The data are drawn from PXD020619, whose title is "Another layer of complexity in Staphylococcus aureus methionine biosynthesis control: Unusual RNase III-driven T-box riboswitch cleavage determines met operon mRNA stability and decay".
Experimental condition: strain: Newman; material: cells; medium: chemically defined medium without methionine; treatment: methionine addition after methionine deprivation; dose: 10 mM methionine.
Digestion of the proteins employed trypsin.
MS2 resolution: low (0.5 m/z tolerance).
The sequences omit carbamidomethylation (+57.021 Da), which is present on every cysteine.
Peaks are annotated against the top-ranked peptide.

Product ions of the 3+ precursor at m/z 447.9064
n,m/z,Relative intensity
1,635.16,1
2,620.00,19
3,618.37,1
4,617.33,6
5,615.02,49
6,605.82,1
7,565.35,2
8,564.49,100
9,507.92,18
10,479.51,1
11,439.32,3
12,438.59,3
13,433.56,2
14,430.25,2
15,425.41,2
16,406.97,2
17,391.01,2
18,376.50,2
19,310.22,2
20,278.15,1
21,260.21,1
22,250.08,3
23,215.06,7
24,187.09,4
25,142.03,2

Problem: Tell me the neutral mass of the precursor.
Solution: Neutral mass = 3 × (m/z − 1.00728) = 1340.697 Da.

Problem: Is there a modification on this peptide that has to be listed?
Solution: None.

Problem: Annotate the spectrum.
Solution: 564.49 = y9^2+; 615.02 = y10^2+; 215.06 = b2; 187.09 = a2; 507.92 = y8^2+ or b9-H2O^2+

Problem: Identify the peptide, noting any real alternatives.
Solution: ITLGFKEDQYK, probability 99%

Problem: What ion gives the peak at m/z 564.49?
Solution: m/z 564.49 is due to y9^2+, that is, the last 9 residues (LGFKEDQYK), charge 2+.

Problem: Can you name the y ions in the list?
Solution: y9 and y10.

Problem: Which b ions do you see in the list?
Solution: b2.

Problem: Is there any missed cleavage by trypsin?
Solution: Missed after K6; count 1.